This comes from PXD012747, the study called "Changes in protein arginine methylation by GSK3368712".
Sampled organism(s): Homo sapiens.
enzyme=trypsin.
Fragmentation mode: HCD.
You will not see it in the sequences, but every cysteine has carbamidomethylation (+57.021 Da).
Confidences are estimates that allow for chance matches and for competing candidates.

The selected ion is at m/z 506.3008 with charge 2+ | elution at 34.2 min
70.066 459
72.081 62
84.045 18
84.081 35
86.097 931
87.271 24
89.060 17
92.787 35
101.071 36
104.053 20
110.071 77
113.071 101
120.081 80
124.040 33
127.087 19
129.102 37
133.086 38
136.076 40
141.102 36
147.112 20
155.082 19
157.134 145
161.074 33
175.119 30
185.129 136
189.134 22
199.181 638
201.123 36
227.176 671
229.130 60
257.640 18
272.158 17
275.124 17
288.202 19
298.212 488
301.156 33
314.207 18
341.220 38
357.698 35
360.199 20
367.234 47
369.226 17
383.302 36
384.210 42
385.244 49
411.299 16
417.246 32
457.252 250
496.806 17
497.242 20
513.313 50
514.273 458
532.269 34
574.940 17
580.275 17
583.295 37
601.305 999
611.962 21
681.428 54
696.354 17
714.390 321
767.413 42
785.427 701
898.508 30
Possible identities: {"LLALSGPGGGR[Methyl]": 0.99}
Calculated mass: 1010.5873 Da
Precursor error: -0.2 ppm
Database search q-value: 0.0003
From protein: Pinin (PNN, Q9H307)
Residues: 44-54
Matched peaks: {"70.066": "imm. P", "86.097": "imm. L/I", "127.087": "int(GP-28)", "155.082": "int(GP)", "157.134": "int(LA-28)", "185.129": "int(LA)", "189.134": "y1", "199.181": "a2", "201.123": "int(LS)", "227.176": "b2", "229.130": "y5(2+)", "257.640": "y6(2+)", "272.158": "int(ALS)", "298.212": "b3", "301.156": "y7(2+)", "357.698": "y8(2+)", "360.199": "y4", "383.302": "a4", "384.210": "y9-18(2+)", "385.244": "int(LALS)", "411.299": "b4", "457.252": "y5", "497.242": "y6-17", "514.273": "y6", "583.295": "y7-18", "601.305": "y7", "714.390": "y8", "767.413": "y9-18", "785.427": "y9", "898.508": "y10"}